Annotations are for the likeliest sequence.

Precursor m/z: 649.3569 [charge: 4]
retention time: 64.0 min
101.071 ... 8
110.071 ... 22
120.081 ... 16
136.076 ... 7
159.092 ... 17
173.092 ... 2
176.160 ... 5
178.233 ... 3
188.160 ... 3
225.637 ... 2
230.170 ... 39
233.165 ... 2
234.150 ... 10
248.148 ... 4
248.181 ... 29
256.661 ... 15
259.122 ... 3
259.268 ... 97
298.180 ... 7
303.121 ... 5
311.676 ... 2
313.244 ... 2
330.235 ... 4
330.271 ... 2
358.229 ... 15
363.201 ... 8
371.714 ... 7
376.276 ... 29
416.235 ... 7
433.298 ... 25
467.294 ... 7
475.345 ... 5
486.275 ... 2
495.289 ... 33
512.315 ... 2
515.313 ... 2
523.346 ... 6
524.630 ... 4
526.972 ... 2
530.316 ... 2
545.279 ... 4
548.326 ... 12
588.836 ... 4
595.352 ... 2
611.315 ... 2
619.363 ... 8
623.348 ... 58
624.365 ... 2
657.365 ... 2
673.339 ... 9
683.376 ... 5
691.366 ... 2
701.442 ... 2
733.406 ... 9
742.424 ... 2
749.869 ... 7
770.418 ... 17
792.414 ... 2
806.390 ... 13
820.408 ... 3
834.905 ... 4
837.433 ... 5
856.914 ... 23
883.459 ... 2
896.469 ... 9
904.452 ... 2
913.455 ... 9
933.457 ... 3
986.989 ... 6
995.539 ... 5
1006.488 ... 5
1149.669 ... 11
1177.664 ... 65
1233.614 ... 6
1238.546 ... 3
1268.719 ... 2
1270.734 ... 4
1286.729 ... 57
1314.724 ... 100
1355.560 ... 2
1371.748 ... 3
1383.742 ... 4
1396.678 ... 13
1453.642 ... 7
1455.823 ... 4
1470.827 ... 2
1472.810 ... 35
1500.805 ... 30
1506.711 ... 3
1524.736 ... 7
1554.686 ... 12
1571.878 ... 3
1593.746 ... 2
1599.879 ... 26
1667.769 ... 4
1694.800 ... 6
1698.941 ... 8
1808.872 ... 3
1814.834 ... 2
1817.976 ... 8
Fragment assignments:
- 376.276: y1
- 433.298: y2
- 548.326: y3
- 619.363: y4
- 733.406: y5
- 896.469: y6
- 995.539: y7
- 416.235: b2
- 545.279: b3
- 673.339: b4
- 820.408: b5
- 1177.664: b6
- 1314.724: b7
- 1500.805: b8
- 1599.879: b9
- 1698.941: b10
- 530.316: y3-H2O
- 792.414: a5
- 1149.669: a6
- 1286.729: a7
- 1472.810: a8
- 1571.878: a9
- 101.071: imm(Q)
- 110.071: imm(H)
- 120.081: imm(F)
- 136.076: imm(Y)
- 159.092: imm(W)
- 230.170: tag ion
Rank 1: (tmt)-ADEQFK(tmt)HWVVYNADGK(tmt)
Conf.: 0.99
Modified residues: a TMT 6/10/11-plex tag on the N-terminus, a TMT 6/10/11-plex tag on K6 and a TMT 6/10/11-plex tag on K16; Molecular formula: C111[13C]12H183N26[15N]3O32; Calculated monoisotopic mass: 2593.3898 Da; Explained intensity: 50%; Protein match: Aldose 1-epimerase (galM, P39840); Position in protein: 261-276; Precursor neutral mass: 2593.398 Da; Order taken from the database: A1-D2

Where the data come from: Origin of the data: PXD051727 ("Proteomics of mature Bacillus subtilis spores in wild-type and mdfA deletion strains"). organism=Bacillus subtilis PY79. The sample: strain: PY79; material: mature spores; extract: high pH reversed-phase peptide fraction; fraction: 5. Digestion protease: trypsin. The measurements were made on Orbitrap Fusion.